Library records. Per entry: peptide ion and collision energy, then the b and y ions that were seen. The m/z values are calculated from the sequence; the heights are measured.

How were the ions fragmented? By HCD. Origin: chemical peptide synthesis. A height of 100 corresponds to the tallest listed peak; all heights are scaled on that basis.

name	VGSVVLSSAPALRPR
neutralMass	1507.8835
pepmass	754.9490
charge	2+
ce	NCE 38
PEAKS
1352.801 | 10 <y13>; 1237.726 | 9 <b13>; 1166.700 | 35 <y11>; 1067.632 | 70 <y10>; 954.548 | 85 <y9>
867.516 | 38 <y8>; 780.484 | 23 <y7>; 709.447 | 54 <y6>; 705.415 | 20 <y14^2>; 676.904 | 10 <y13^2>
633.388 | 17 <y12^2>; 583.854 | 22 <y11^2>; 555.350 | 4 <b6>; 541.357 | 4 <y4>; 534.320 | 18 <y10^2>
477.778 | 8 <y9^2>; 442.266 | 18 <b5>; 428.273 | 9 <y3>; 390.746 | 7 <y7^2>; 343.198 | 100 <b4>
272.172 | 35 <y2>; 244.129 | 89 <b3>; 175.119 | 34 <y1>; 157.097 | 18 <b2>

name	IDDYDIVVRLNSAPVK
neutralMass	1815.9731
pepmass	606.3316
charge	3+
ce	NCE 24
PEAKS
852.452 | 100 <y15^2>; 794.938 | 84 <y14^2>; 737.425 | 21 <y13^2>; 655.893 | 28 <y12^2>; 622.235 | 3 <b5>
615.346 | 1 <y6>; 598.380 | 16 <y11^2>; 541.838 | 11 <y10^2>; 507.209 | 1 <b4>; 492.303 | 4 <y9^2>
442.769 | 2 <y8^2>; 344.145 | 12 <b3>; 343.234 | 4 <y3>; 229.118 | 26 <b2>; 147.113 | 3 <y1>

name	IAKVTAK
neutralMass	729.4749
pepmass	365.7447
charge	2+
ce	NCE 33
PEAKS
617.398 | 100 <y6>; 584.377 | 2 <b6>; 546.361 | 52 <y5>; 513.340 | 2 <b5>; 418.266 | 56 <y4>
412.292 | 5 <b4>; 319.198 | 72 <y3>; 313.223 | 3 <b3>; 309.203 | 14 <y6^2>; 273.684 | 8 <y5^2>
218.150 | 23 <y2>; 185.128 | 18 <b2>; 147.113 | 41 <y1>

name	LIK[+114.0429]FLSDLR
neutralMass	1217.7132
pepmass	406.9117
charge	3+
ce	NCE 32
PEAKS
750.414 | 19 <y6>; 616.382 | 5 <b4>; 603.346 | 24 <y5>; 496.780 | 2 <y7^2>; 490.262 | 50 <y4>
469.313 | 6 <b3>; 403.230 | 14 <y3>; 288.203 | 100 <y2>; 245.635 | 1 <y4^2>; 235.160 | 1 <b3^2>
227.175 | 8 <b2>; 175.119 | 11 <y1>

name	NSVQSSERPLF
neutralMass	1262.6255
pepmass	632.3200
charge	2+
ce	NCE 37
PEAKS
1062.558 | 19 <y9>; 963.489 | 94 <y8>; 835.431 | 100 <y7>; 748.399 | 17 <y6>; 532.324 | 12 <y4>
376.223 | 10 <y3>; 301.151 | 33 <b3>; 202.082 | 38 <b2>

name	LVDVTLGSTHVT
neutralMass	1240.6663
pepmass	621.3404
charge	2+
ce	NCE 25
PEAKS
1128.589 | 6 <y11>; 1122.615 | 5 <b11>; 1029.521 | 100 <y10>; 914.494 | 19 <y9>; 815.426 | 71 <y8>
714.378 | 10 <y7>; 641.387 | 2 <b6>; 601.294 | 18 <y6>; 564.798 | 2 <y11^2>; 561.811 | 17 <b11^2>
544.273 | 3 <y5>; 528.303 | 4 <b5>; 512.277 | 2 <b10^2>; 457.241 | 10 <y4>; 427.255 | 42 <b4>
408.217 | 2 <y8^2>; 356.193 | 2 <y3>; 328.187 | 59 <b3>; 301.151 | 3 <y6^2>; 213.160 | 48 <b2>
120.066 | 9 <y1>